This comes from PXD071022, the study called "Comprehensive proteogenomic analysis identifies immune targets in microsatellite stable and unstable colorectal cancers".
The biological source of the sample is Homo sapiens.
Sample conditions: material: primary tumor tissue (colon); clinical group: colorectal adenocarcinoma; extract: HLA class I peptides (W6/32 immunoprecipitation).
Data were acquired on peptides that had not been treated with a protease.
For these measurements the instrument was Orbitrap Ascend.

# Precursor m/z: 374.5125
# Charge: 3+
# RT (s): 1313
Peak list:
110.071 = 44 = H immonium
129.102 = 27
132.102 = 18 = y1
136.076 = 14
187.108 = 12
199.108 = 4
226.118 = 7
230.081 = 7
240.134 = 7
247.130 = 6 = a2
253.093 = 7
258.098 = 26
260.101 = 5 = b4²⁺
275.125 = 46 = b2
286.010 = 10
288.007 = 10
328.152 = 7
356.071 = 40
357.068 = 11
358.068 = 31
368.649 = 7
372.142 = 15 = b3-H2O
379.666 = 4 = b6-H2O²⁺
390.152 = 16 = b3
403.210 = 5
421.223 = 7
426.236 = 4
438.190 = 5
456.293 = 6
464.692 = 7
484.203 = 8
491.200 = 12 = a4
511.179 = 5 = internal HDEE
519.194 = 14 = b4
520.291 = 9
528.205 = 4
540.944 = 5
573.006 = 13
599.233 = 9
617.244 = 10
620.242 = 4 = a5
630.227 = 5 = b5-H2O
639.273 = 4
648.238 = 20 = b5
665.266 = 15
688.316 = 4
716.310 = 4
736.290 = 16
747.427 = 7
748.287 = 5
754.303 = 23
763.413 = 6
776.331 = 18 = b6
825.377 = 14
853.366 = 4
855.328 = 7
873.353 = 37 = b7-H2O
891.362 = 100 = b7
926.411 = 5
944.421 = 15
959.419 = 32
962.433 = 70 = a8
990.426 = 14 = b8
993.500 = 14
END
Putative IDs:
* HHDEEKDVI (confidence 0.99)
Mods: none; Precursor error: +0.7 ppm; Explained intensity: 48%; Protein: NADPH oxidase 2 (CYBB, P04839); Location: 494-502